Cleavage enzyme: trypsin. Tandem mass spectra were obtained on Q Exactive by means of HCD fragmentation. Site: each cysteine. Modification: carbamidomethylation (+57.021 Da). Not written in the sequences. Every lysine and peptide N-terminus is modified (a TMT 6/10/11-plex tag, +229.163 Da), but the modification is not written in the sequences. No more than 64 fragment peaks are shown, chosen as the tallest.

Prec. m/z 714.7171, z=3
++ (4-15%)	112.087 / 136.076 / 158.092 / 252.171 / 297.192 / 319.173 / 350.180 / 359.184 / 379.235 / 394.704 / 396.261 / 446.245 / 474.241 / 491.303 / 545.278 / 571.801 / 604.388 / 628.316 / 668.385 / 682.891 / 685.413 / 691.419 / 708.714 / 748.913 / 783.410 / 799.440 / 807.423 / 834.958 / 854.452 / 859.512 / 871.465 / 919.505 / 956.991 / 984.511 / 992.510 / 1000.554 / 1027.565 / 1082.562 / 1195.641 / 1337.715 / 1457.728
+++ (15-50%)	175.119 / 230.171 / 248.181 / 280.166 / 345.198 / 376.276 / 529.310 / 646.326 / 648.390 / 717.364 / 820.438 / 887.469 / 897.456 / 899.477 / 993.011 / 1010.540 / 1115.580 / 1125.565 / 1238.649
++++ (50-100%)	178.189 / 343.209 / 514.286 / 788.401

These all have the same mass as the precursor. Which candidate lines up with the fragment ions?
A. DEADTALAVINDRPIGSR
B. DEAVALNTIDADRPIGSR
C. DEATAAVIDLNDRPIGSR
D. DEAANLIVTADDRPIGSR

Answer: C, DEATAAVIDLNDRPIGSR. b and y ions matched to peaks: 17 for A, 15 for B, 24 for C and 14 for D.

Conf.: 99%
Annotated peaks: [(112.087, "R-NH3 immonium"), (158.092, "y1-NH3"), (175.119, "y1"), (230.171, "whole tag"), (319.173, "y3"), (343.209, "y6++"), (345.198, "b1"), (446.245, "a2"), (474.241, "b2"), (514.286, "y9++"), (529.310, "y5"), (545.278, "b3"), (571.801, "y10++"), (628.316, "b4-H2O"), (646.326, "b4"), (668.385, "y6-NH3"), (685.413, "y6"), (708.714, "precursor-H2O+++"), (717.364, "b5"), (748.913, "y14++"), (783.410, "y7-NH3"), (788.401, "b6"), (799.440, "y15++"), (807.423, "b13++"), (834.958, "y16++"), (887.469, "b7"), (897.456, "y8-NH3"), (899.477, "y17++"), (984.511, "b17++"), (1000.554, "b8"), (1010.540, "y9-NH3"), (1027.565, "y9"), (1115.580, "b9"), (1125.565, "y10-NH3"), (1238.649, "y11-NH3"), (1337.715, "y12-NH3"), (1457.728, "b12")]